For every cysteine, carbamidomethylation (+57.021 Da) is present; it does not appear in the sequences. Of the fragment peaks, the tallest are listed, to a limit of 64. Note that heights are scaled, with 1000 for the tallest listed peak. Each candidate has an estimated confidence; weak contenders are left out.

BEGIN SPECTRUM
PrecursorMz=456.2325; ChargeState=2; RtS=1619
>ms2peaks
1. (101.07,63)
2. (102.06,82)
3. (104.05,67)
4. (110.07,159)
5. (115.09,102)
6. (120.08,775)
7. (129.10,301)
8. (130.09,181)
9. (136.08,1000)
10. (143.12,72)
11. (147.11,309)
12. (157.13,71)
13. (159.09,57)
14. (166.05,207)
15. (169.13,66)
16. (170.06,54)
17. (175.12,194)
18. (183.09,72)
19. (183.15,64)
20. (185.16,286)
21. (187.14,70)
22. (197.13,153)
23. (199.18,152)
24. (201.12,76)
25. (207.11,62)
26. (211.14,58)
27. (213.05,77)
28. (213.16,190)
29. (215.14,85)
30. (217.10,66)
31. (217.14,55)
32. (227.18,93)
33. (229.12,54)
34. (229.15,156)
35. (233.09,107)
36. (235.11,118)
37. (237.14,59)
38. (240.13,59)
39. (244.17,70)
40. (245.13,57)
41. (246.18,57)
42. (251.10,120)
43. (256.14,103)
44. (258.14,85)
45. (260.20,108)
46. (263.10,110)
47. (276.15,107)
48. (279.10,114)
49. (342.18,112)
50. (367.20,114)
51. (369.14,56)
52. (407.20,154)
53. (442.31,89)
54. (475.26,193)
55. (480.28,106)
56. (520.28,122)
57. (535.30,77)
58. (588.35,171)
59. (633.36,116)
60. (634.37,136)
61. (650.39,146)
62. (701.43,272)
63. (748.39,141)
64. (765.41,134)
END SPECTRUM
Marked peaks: {"y1": 147.11, "y2": 276.15, "y3": 407.20, "y4": 520.28, "y5": 633.36, "y6": 748.39, "b2": 279.10, "y1-H2O": 129.10, "y1-NH3": 130.09, "y2-H2O": 258.14, "a2": 251.10, "E immonium": 102.06, "M immonium": 104.05, "Y immonium": 136.08}
Best match: YDILMEK
Confidence in the match: 99%
Calculated monoisotopic mass: 910.4470 Da
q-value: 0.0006
Protein match: General transcription factor 3C polypeptide 1 (GTF3C1, Q12789)
Measured neutral mass: 910.450 Da

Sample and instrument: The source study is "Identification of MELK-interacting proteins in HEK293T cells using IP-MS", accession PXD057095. Origin (species): Homo sapiens. Recorded for this sample: strain: HEK293T; material: cell lysate; extract: anti-FLAG immunoprecipitate, 3×FLAG peptide eluate; time: 48 h after transfection. For digestion, trypsin was used. MS/MS on Q Exactive HF, fragmentation by HCD.